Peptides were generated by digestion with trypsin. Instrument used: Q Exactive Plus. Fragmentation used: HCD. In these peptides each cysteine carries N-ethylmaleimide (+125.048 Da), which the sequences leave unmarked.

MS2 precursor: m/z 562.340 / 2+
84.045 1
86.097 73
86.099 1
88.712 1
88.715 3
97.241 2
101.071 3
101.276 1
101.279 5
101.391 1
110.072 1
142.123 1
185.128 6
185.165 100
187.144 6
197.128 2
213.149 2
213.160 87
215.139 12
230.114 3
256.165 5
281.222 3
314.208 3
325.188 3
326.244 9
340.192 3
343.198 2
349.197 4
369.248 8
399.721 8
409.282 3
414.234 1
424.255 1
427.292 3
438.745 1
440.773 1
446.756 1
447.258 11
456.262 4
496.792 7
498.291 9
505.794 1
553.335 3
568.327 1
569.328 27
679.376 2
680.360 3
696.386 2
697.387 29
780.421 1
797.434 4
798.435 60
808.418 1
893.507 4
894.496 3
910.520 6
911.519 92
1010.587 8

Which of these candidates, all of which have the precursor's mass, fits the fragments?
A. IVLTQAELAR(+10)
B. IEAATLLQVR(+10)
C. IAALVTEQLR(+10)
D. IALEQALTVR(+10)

Option A. How many b and y ions match? 16 for A, 3 for B, 5 for C and 3 for D.

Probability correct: 99%
Fragment assignments:
84.05,immonium E-H2O
86.10,immonium L/I
101.07,immonium Q
185.13,y1
185.17,a2
187.14,internal LT-CO
197.13,internal LT-H2O
213.16,b2
215.14,internal LT
230.11,internal TQ
256.17,y2
314.21,internal VLT
325.19,internal LTQ-H2O
326.24,b3
340.19,y6-H2O^2
343.20,internal LTQ
349.20,y6^2
369.25,y3
399.72,y7^2
409.28,b4-H2O
414.23,internal LTQA
427.29,b4
447.26,y8-H2O^2
456.26,y8^2
496.79,y9-H2O^2
498.29,y4
505.79,y9^2
553.34,precursor-H2O^2
569.33,y5
679.38,y6-H2O
680.36,y6-NH3
697.39,y6
780.42,y7-H2O
798.44,y7
893.51,y8-H2O
894.50,y8-NH3
911.52,y8
1010.59,y9